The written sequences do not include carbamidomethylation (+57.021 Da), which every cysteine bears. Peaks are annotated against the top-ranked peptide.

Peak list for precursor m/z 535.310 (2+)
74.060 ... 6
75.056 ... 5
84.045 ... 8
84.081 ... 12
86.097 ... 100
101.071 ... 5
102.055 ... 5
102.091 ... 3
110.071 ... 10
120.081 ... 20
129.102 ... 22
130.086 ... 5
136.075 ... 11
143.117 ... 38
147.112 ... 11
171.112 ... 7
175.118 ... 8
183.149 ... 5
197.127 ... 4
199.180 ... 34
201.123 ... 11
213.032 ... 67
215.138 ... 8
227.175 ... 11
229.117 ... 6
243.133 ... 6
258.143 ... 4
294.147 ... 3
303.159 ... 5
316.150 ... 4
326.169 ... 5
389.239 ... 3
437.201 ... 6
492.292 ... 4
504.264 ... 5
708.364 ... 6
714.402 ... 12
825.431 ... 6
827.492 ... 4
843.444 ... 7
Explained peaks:
147.112: y1
389.239: y3
504.264: y4
714.402: y6
843.444: y7
227.175: b2
129.102: y1-H2O
130.086: y1-NH3
258.143: y2-H2O
825.431: y7-H2O
199.180: a2
326.169: internal-PID
84.045: imm(E-H2O)
84.081: imm(K-NH3)
86.097: imm(L/I)
102.055: imm(E)
Candidate: LIEPIDLEK
Assignment confidence: 99%
Could also be: none
Calculated mass: 1068.6067 Da | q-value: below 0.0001 | Order taken from the database: P4-I5, L7-E8

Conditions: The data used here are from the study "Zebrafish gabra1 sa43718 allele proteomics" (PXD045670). The analysed material came from Danio rerio. Sample details: material: whole brain homogenate. Proteins were proteolysed with trypsin. MS instrument: Q Exactive.